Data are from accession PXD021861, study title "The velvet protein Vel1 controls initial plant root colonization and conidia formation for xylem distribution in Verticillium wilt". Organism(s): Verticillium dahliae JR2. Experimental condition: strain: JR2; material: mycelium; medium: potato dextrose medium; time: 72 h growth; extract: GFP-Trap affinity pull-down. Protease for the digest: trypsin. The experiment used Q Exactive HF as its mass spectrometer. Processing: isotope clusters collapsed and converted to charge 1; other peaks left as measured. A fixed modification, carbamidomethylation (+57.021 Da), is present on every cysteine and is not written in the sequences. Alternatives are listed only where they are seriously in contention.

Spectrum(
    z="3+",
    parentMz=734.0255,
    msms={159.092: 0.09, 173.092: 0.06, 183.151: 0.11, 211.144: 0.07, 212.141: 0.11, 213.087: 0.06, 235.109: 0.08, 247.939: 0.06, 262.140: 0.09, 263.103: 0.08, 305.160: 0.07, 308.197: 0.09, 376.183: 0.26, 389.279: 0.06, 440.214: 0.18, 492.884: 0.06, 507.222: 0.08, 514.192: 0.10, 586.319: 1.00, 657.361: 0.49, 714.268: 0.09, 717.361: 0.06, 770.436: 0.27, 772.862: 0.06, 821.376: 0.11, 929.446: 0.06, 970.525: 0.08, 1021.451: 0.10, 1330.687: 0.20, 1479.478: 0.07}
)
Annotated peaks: y2 +DK = 262.140, y3 +N = 376.183, y5 +PL = 586.319, y6 +A = 657.361, y7 +I = 770.436, y9 +AE = 970.525, b2 +FD = 263.103, b4 +FP = 507.222, b6 +PL = 717.361, b8 +PD = 929.446, a2 = 235.109, internal-PL-CO = 183.151, internal-PL = 211.144, internal-PD = 213.087, internal-PPL = 308.197, internal-PLND = 440.214, internal-PDWD = 514.192, imm W = 159.092
Best match: FDFPPLPDWDAEIAPLNDK - 0.99
Modified residues: none
Precursor mass error: +1.0 ppm
Share of listed intensity explained: 76%
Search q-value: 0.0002
Measured neutral mass: 2199.055 Da
Residues whose order the peaks leave open: F1-D2, F3-P4, P5-L6, P7-D8, W9-D10, A11-E12, P15-L16, D18-K19